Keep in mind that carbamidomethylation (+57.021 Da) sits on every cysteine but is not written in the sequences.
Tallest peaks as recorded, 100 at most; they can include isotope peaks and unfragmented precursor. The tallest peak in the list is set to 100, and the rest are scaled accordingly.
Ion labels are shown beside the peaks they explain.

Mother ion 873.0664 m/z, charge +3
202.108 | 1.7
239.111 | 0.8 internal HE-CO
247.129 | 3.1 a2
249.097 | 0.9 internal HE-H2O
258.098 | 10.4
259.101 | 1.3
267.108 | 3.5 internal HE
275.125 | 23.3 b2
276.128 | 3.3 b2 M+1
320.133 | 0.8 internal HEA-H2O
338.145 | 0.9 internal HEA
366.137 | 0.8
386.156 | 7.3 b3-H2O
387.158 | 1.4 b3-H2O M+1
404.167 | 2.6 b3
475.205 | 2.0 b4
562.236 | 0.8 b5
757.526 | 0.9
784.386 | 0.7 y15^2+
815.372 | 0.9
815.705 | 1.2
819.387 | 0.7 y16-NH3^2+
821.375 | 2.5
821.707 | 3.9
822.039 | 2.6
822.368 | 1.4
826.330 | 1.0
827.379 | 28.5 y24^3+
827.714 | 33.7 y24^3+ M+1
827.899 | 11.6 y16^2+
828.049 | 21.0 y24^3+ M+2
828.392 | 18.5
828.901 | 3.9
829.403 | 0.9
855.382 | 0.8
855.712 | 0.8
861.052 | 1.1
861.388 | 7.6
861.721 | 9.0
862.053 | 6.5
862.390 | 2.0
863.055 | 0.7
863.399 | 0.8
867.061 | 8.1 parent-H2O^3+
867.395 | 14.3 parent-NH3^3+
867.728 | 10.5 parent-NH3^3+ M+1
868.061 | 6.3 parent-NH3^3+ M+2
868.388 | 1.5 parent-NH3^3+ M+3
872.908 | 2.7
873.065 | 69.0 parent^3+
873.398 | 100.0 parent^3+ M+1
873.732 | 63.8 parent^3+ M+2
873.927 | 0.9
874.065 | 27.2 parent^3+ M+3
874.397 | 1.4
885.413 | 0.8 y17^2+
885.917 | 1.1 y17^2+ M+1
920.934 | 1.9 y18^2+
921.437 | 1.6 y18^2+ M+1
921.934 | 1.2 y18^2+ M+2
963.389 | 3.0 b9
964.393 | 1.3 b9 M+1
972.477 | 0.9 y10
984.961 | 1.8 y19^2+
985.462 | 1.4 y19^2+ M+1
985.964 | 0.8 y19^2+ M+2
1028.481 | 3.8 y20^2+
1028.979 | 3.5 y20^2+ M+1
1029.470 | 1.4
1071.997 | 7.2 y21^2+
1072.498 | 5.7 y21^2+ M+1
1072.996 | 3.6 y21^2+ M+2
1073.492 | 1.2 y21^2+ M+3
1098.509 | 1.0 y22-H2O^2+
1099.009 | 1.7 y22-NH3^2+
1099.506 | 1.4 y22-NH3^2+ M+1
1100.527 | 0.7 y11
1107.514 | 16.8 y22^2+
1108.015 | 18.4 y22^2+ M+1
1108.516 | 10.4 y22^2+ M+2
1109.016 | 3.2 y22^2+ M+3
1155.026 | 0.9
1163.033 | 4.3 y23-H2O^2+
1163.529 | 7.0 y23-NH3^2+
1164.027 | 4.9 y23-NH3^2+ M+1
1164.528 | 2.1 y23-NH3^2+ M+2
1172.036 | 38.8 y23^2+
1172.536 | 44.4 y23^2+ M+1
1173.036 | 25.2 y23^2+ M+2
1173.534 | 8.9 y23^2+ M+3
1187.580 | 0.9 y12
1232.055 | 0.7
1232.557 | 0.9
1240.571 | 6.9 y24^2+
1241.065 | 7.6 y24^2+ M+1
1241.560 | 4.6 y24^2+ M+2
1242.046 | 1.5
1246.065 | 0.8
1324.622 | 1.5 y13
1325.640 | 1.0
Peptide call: HHEASSQADSSRHSQVGQGQSSGPR
Certainty: 99%
Mods: none
Molecular formula: C102H161N41O41
Calculated mass: 2616.1774 Da
Backbone bonds with an ion: 14 of 24
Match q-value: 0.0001
Source protein: Filaggrin (FLG, P20930)
Protein positions: 588-612

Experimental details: The biological source of the sample is Homo sapiens. The proteins had been digested by trypsin. Acquisition details: instrument Q Exactive, fragmentation HCD.